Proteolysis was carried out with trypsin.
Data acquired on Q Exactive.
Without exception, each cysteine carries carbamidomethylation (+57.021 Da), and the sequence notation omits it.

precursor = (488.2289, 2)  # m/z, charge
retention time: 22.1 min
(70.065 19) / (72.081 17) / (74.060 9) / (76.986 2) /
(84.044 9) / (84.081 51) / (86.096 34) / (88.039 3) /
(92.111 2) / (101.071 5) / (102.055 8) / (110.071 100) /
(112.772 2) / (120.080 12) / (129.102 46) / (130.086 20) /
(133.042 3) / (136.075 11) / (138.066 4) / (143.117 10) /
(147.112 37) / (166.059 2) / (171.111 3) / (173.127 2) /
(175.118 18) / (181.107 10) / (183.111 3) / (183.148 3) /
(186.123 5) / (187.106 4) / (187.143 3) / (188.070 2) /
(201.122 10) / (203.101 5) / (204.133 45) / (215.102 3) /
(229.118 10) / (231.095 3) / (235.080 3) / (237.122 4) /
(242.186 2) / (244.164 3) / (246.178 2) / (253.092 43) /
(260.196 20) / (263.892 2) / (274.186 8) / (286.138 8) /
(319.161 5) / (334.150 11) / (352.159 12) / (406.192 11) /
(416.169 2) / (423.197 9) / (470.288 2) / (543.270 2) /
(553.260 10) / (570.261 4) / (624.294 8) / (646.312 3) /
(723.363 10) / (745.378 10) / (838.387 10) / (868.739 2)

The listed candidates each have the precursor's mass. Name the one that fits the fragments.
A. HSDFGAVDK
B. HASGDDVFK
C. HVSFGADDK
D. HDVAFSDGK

D: HDVAFSDGK.

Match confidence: confident, 99%
What each peak is: Imm-H = 110.07, Imm-K-NH3 = 84.08, y1-H2O+ = 129.10, y2+ = 204.13, b2+ = 253.09, y1+ = 147.11, y1-NH3+ = 130.09, Imm-V = 72.08, Imm-F = 120.08, b3+ = 352.16, b3-H2O+ = 334.15, y4+ = 406.19, y5+ = 553.26, y7+ = 723.36, VA-CO internal = 143.12, y8+ = 838.39, b4+ = 423.20, y6+ = 624.29, DVA internal = 286.14, y2-H2O+ = 186.12, y3+ = 319.16, y2-NH3+ = 187.11, b5+ = 570.26, DV internal = 215.10, VA internal = 171.11, b2-H2O+ = 235.08, Imm-D = 88.04